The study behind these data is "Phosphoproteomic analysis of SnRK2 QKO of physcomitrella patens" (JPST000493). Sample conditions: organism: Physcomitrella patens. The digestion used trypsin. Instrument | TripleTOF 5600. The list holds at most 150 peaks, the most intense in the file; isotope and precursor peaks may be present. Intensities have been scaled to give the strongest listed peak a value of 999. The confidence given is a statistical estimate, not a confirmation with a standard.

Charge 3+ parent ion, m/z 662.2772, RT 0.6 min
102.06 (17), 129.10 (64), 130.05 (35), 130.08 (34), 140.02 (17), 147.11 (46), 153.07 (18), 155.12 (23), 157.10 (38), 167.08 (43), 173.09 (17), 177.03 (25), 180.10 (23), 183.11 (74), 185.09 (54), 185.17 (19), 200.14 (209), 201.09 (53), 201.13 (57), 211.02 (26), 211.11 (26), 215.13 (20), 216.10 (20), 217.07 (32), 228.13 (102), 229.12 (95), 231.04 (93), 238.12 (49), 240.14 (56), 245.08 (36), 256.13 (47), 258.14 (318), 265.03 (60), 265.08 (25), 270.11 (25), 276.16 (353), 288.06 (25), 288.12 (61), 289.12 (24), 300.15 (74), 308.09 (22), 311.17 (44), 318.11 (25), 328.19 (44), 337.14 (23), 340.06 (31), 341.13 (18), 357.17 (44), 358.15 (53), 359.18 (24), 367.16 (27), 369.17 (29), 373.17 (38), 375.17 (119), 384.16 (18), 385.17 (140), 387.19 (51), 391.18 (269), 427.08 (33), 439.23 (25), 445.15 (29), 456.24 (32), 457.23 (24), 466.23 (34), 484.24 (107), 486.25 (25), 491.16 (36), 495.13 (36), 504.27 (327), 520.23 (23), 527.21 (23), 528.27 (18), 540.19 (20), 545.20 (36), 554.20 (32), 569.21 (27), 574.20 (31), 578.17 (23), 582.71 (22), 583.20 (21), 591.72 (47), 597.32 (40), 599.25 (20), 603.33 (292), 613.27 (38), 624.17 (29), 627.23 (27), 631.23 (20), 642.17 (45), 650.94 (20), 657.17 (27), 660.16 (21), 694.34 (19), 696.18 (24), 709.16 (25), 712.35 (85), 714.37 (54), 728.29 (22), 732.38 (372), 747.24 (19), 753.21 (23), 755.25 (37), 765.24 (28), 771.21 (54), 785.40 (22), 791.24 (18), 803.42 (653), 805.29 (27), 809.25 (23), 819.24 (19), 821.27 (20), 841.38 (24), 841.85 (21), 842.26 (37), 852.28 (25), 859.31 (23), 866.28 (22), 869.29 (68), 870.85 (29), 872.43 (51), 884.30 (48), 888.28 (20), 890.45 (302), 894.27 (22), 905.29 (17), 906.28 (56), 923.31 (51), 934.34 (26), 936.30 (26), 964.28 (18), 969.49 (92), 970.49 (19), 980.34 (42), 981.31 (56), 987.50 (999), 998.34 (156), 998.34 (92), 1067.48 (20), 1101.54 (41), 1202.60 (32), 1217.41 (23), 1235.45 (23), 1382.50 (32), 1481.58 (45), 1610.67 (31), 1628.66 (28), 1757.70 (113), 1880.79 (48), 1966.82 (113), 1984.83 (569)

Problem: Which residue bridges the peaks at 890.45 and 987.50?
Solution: For a gap of 97.05, the match is proline (P), with residue mass 97.05.

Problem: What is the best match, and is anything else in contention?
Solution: NLM(+15.99)C(+305.07)TNPSAEVIDEK
Probability correct: 90%

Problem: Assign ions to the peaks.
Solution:
147.11 → y1
276.16 → y2
391.18 → y3
504.27 → y4
603.33 → y5
732.38 → y6
803.42 → y7
890.45 → y8
987.50 → y9
1101.54 → y10
1202.60 → y11
1610.67 → y12
1757.70 → y13
228.13 → b2
375.17 → b3
884.30 → b5
998.34 → b6
1382.50 → b10
1481.58 → b11
129.10 → y1-H2O
130.08 → y1-NH3
258.14 → y2-H2O
373.17 → y3-H2O
714.37 → y6-H2O
785.40 → y7-H2O
872.43 → y8-H2O
969.49 → y9-H2O
870.85 → y13-NH3++
211.11 → b2-NH3
311.17 → b3-CH4SO
765.24 → b4-H2O
866.28 → b5-H2O
934.34 → b6-CH4SO
980.34 → b6-H2O
981.31 → b6-NH3
1235.45 → b9-H2O
200.14 → a2
1984.83 → prec
173.09 → internal-AE-CO
201.09 → internal-AE
216.10 → internal-TN
229.12 → internal-EV
238.12 → internal-PSA-H2O
245.08 → internal-DE
256.13 → internal-PSA
270.11 → internal-SAE-H2O
288.12 → internal-SAE
300.15 → internal-AEV
328.19 → internal-VID
385.17 → internal-PSAE
387.19 → internal-SAEV
484.24 → internal-PSAEV
597.32 → internal-PSAEVI
624.17 → internal-C(+305.07)TN
771.21 → internal-M(+15.99)C(+305.07)TN
102.06 → immonium E
289.12 → internal-SAE isotope

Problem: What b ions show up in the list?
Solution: b2, b3, b5, b6, b10 and b11.

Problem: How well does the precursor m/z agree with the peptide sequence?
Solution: Taking 662.2814 as the calculated m/z, the error equals -6.3 ppm.

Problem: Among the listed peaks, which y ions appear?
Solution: y1, y2, y3, y4, y5, y6, y7, y8, y9, y10, y11, y12 and y13.

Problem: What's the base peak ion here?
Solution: For m/z 987.50, the assignment is y9: the last 9 residues (PSAEVIDEK), charge 1+.